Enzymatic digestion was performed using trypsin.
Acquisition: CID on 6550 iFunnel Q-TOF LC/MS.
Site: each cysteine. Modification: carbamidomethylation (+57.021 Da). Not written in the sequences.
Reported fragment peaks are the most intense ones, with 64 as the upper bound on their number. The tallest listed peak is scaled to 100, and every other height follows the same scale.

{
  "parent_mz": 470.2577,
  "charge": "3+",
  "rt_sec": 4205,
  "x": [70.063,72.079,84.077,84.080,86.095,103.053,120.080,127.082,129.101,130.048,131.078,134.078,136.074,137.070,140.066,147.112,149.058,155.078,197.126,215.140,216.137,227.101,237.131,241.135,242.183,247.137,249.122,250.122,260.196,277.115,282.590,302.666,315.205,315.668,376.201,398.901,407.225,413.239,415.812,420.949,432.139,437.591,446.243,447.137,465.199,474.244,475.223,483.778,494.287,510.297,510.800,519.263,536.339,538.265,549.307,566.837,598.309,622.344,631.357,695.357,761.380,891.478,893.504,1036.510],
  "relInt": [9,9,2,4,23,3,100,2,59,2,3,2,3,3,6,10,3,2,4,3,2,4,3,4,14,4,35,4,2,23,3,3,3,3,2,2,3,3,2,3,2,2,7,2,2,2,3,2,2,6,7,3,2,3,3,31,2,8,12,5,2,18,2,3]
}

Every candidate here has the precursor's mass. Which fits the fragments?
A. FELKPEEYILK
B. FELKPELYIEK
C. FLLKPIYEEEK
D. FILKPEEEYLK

A. Per candidate, the matched b and y ions number 10 for A, 7 for B, 2 for C and 3 for D.

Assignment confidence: strong
Annotated peaks: 70.063 -> imm. P, 84.080 -> imm. K-NH3, 86.095 -> imm. L/I, 120.080 -> imm. F, 129.101 -> y1-H2O, 136.074 -> imm. Y, 147.112 -> y1, 227.101 -> int(PE), 242.183 -> y2-H2O, 249.122 -> a2, 260.196 -> y2, 277.115 -> b2, 446.243 -> y7++, 510.297 -> y8++, 510.800 -> y8++ isotope, 536.339 -> y4, 566.837 -> y9++, 622.344 -> y10-H2O++, 631.357 -> y10++, 891.478 -> y7, 1036.510 -> b8